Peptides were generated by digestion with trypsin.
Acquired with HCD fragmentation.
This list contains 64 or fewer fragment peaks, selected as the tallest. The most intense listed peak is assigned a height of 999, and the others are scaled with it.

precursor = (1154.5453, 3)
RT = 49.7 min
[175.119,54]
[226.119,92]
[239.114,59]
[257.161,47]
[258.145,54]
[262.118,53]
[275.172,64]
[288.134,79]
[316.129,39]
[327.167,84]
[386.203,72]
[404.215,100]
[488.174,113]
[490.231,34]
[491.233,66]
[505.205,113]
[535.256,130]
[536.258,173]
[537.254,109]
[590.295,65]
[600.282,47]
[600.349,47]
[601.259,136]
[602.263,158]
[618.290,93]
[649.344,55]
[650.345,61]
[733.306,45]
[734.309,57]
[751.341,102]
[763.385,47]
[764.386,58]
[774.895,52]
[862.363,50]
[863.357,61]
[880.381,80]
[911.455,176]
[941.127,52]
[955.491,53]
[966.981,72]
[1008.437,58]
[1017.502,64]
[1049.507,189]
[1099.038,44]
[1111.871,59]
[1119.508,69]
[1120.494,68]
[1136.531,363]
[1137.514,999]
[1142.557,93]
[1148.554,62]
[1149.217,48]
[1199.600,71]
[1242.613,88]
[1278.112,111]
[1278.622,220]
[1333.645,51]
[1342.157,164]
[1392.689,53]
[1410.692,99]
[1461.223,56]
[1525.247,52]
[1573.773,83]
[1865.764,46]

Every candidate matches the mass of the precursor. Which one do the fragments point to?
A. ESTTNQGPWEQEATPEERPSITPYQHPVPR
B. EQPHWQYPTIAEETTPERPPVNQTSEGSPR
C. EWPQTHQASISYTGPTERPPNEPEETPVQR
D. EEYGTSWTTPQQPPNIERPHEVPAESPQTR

C, which is EWPQTHQASISYTGPTERPPNEPEETPVQR. Matching the b and y ions to the spectrum gives 1 for A, 2 for B, 17 for C and 1 for D.

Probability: 99%
Fragment annotation:
y1	175.12
a2	288.13
b2	316.13
int(PQT)	327.17
int(PPNEP)	535.26
y5	600.35
y13 2+	774.90
y8	955.49
y17 2+	966.98
y18 2+	1017.50
y19 2+	1099.04
y20 2+	1142.56
precursor-H2O 3+	1148.55
y22 2+	1242.61
y23 2+	1278.11
y11-NH3	1278.62
y24-NH3 2+	1333.65
y24 2+	1342.16
y12	1392.69
y25 2+	1410.69
y26 2+	1461.22
y27 2+	1525.25
y28 2+	1573.77